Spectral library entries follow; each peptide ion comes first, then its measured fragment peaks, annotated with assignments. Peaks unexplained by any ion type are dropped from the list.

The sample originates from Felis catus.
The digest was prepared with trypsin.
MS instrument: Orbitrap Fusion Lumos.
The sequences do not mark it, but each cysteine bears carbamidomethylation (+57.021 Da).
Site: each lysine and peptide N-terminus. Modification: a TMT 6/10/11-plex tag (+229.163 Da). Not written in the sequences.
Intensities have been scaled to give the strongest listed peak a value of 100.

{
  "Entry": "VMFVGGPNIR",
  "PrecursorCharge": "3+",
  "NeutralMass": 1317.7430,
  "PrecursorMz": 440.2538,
  "moz": [120.080, 175.118, 212.102, 230.170, 271.176, 288.203, 311.171, 329.238, 402.246, 460.278, 499.299, 607.347, 613.341],
  "I": [70, 84, 90, 82, 23, 29, 30, 34, 25, 95, 28, 100, 87],
  "label": ["immonium F", "y1", "internal GGP", "intact tag", "y2-NH3", "y2", "internal VGGP", "b1", "y3", "b2", "y4", "b3", "y6"]
}
Confidence: high, 99%

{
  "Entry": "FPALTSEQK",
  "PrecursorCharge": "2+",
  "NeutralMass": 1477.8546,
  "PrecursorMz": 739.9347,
  "moz": [230.170, 349.244, 376.277, 377.239, 504.335, 545.327, 720.412, 821.457, 934.534, 1102.629],
  "I": [100, 27, 39, 49, 21, 14, 14, 16, 14, 68],
  "label": ["intact tag", "a1", "y1", "b1", "y2", "b3", "y4", "y5", "y6", "y8"]
}
Confidence: high, 99%

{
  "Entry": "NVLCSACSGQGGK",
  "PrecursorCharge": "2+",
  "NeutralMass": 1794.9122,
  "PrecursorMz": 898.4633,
  "moz": [230.169, 316.217, 344.212, 376.275, 415.285, 433.295, 443.280, 490.317, 556.364, 618.377, 675.399, 688.395, 716.396, 762.428, 803.427, 874.463, 889.947, 922.456, 993.495, 1034.491, 1080.527, 1240.558, 1306.607, 1353.643, 1452.717],
  "I": [92, 32, 78, 23, 54, 21, 100, 49, 61, 22, 25, 17, 33, 38, 29, 40, 53, 51, 37, 23, 61, 66, 36, 59, 19],
  "label": ["intact tag", "a1", "b1", "y1", "a2", "y2", "b2", "y3", "b3", "y4", "y5", "a4", "b4", "y6", "b5", "b6", "precursor-NH3 2+", "y7", "y8", "b7", "y9", "y10", "b10", "y11", "y12"]
}
Confidence: high, 99%